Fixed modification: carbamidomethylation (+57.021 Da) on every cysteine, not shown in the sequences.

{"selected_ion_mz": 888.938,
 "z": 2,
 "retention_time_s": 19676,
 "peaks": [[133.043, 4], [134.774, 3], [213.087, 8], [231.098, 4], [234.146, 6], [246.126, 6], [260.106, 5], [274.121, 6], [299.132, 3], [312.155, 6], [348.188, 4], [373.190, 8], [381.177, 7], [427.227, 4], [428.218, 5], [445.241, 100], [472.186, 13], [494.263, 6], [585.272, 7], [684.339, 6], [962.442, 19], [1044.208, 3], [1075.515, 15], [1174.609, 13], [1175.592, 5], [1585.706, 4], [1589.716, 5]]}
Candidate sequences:
1. ETVCIVLSDDSIPNSK | fairly confident, 90%
Modified residues: only the fixed ones; Monoisotopic mass: 1775.8611 Da; Explained intensity: 87%; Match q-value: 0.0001; Protein: vesicle-fusing ATPase (TRIADDRAFT_58897, B3S3Z3); Position in protein: 68-83; Neutral mass: 1775.861 Da
Assigned peaks: 234.146 [y2+], 348.188 [y3+], 445.241 [y4+], 962.442 [y9+], 1075.515 [y10+], 1174.609 [y11+], 231.098 [b2+], 427.227 [y4-H2O+], 428.218 [y4-NH3+], 213.087 [b2-H2O+], 312.155 [b3-H2O+], 472.186 [b4-H2O+], 585.272 [b5-H2O+], 684.339 [b6-H2O+], 246.126 [internal CI-CO], 260.106 [internal VC], 274.121 [internal CI], 373.190 [internal VCI], 133.043 [immonium C(cam)]

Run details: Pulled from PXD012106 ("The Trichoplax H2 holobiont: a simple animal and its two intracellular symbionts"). The sample was obtained from Trichoplax sp. H2. Cleaved with trypsin. MS2 spectra: HCD, acquired on Q Exactive.